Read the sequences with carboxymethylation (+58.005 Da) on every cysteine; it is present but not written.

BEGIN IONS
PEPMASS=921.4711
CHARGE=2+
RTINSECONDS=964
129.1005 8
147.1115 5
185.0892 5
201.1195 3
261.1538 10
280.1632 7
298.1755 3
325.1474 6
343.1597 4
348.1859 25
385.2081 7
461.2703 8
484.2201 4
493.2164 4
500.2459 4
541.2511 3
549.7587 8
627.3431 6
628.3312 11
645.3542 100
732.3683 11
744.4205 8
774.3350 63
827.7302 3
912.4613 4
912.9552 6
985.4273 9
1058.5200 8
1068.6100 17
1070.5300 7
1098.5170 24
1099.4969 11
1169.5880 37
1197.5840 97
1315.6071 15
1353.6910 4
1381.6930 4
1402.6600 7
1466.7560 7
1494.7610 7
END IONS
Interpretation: GASGTREDPNLVPSISNK [very likely]
Monoisotopic mass: 1840.9279 Da
Error: -0.1 ppm
Intensity explained: 84%
Bond coverage: 8 of 17
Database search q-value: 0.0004
Neutral mass: 1840.928 Da
Peak assignments: 129.1005 is y1-H2O+, 147.1115 is y1+, 261.1538 is y2+, 280.1632 is internal PSI-H2O, 298.1755 is internal PSI, 348.1859 is y3+, 385.2081 is internal PSIS, 461.2703 is y4+, 484.2201 is b10-H2O++, 493.2164 is b10++, 541.2511 is b11-NH3++, 549.7587 is b11++, 627.3431 is y6-H2O+, 628.3312 is y6-NH3+, 645.3542 is y6+, 744.4205 is y7+, 774.3350 is b8+, 912.4613 is precursor-H2O++, 912.9552 is precursor-NH3++, 985.4273 is b10+, 1068.6100 is y10+, 1098.5170 is b11+, 1169.5880 is a12+, 1197.5840 is b12+, 1466.7560 is a15+, 1494.7610 is b15+

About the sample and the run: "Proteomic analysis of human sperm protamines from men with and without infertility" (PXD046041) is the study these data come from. Derived from Homo sapiens. Proteolytic enzyme: trypsin. Data acquired on Orbitrap Fusion Lumos.